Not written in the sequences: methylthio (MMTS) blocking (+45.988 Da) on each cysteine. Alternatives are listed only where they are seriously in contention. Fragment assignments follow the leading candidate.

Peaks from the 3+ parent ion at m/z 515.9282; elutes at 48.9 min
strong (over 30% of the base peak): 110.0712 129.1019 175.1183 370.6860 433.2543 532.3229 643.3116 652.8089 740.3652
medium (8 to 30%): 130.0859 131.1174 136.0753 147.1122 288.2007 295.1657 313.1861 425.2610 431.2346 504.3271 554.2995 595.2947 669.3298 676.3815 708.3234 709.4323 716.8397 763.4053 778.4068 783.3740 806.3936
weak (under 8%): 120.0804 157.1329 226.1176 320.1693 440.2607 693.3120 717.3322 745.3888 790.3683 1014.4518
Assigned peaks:
y(1) 175.12
y(2) 288.20
y(3) 425.26
y(4) 554.30
y(5) 669.33
y(6) 783.37
y(9) 1014.45
b(2) 320.17
b(3) 433.25
b(4) 532.32
b(6) 676.38
b(7) 763.41
b(7)-H2O 745.39
a(4) 504.33
immonium H 110.07
immonium Y 136.08
Match: RYLVSGSNDEHIR
Certainty: 0.99
Modified residues: none
Chemical formula: C65H104N22O22
Calculated monoisotopic mass: 1544.7696 Da
Precursor mass error: -4.4 ppm
Intensity explained: 41%
Backbone bonds with an ion: 10 of 12
Source protein: Protein MAK11 (MAK11, P20484)
Protein's organism: Saccharomyces cerevisiae
Stretches of unproven order: R1-Y2, S5-G6

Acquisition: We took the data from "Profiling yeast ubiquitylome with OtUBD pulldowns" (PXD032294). The sample is from Saccharomyces cerevisiae. Conditions of this sample: material: whole cell lysate, affinity pulldown eluate; medium: YPD; time: mid-exponential phase. Protein digestion was performed with trypsin. Acquisition was done on Q Exactive.